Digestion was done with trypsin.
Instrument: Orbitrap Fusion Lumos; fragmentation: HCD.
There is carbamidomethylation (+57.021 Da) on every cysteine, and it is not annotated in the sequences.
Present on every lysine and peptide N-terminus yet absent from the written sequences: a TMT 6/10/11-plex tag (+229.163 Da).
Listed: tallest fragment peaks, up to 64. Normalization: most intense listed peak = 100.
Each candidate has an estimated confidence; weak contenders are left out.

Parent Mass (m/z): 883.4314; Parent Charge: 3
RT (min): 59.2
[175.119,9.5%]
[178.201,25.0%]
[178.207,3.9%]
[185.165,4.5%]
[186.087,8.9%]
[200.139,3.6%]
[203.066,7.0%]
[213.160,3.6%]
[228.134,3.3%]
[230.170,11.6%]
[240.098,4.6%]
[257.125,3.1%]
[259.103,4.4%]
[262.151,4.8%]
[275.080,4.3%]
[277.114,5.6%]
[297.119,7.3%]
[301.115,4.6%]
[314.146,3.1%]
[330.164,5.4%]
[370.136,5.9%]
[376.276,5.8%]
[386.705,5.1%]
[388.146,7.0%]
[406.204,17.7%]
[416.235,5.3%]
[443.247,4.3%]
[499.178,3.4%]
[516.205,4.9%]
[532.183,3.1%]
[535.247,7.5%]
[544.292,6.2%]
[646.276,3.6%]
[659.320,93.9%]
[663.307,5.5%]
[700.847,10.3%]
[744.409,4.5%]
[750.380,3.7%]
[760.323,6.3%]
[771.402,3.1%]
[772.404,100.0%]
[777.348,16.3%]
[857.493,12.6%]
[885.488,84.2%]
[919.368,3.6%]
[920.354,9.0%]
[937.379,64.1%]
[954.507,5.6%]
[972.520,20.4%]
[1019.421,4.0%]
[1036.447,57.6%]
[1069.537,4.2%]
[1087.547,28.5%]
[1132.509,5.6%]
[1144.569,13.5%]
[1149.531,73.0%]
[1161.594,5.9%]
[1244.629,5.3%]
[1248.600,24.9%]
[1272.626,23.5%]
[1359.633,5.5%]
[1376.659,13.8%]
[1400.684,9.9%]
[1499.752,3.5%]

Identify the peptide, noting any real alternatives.
GEQDLISN[+0.9840]GQQVLVCNQEGSSR (confident, 99%)

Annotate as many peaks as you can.
175.119  y1
185.165  internal-VL-CO
186.087  internal-GQ
200.139  internal-QV-CO
203.066  internal-SN[+0.9840]
213.160  internal-VL
228.134  internal-QV
230.170  cleaved tag
257.125  internal-QQ
262.151  y2
275.080  internal-CN
301.115  internal-N[+0.9840]GQ
314.146  internal-GQQ
388.146  internal-SN[+0.9840]GQ
406.204  y4
416.235  b2
532.183  internal-CNQE
535.247  y5
544.292  b3
646.276  y6-NH3
659.320  b4
663.307  y6
744.409  a5
760.323  y7-NH3
772.404  b5
777.348  y7
857.493  a6
885.488  b6
919.368  y8-H2O
920.354  y8-NH3
937.379  y8
954.507  b7-H2O
972.520  b7
1019.421  y9-NH3
1036.447  y9
1069.537  b8-H2O
1087.547  b8
1132.509  y10-NH3
1144.569  b9
1149.531  y10
1244.629  a10
1248.600  y11
1272.626  b10
1359.633  y12-NH3
1376.659  y12
1400.684  b11
1499.752  b12